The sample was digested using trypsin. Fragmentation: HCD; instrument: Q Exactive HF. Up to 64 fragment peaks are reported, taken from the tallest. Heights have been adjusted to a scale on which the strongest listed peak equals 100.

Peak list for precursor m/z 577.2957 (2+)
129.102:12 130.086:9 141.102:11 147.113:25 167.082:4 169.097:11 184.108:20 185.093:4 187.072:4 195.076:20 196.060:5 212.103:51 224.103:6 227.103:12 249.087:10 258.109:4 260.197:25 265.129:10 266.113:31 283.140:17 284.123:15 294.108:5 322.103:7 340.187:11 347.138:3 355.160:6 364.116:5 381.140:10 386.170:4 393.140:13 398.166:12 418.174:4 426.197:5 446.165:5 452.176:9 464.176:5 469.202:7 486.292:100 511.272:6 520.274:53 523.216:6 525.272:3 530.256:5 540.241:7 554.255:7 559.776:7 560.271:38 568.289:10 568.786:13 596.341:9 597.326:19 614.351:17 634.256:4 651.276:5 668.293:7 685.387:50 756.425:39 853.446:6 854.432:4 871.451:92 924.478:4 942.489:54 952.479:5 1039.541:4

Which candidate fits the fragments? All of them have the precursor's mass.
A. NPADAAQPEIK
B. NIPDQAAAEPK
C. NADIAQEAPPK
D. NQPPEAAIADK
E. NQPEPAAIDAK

Answer: A
Ion types: b and y; matched: 16 for A, 3 for B, 3 for C, 3 for D and 5 for E.

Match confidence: near certain
Ion assignments: y1-18 at 129.102 | y1-17 at 130.086 | PA-28 internal at 141.102 | y1 at 147.113 | PA internal at 169.097 | a2 at 184.108 | AD internal at 187.072 | b2-17 at 195.076 | b2 at 212.103 | PE internal at 227.103 | ADA internal at 258.109 | y2 at 260.197 | b3-18 at 265.129 | b3-17 at 266.113 | b3 at 283.140 | PAD internal at 284.123 | PEI internal at 340.187 | QPE internal at 355.160 | b4-17 at 381.140 | DAAQ internal at 386.170 | b4 at 398.166 | AQPE internal at 426.197 | b5-17 at 452.176 | b5 at 469.202 | y4 at 486.292 | y10-18^2 at 511.272 | y10^2 at 520.274 | b6-17 at 523.216 | b6 at 540.241 | PADAAQ internal at 554.255 | p-18^2 at 568.289 | p-17^2 at 568.786 | y5-18 at 596.341 | y5-17 at 597.326 | y5 at 614.351 | b7-17 at 651.276 | b7 at 668.293 | y6 at 685.387 | y7 at 756.425 | y8-18 at 853.446 | y8-17 at 854.432 | y8 at 871.451 | y9-18 at 924.478 | y9 at 942.489 | y10 at 1039.541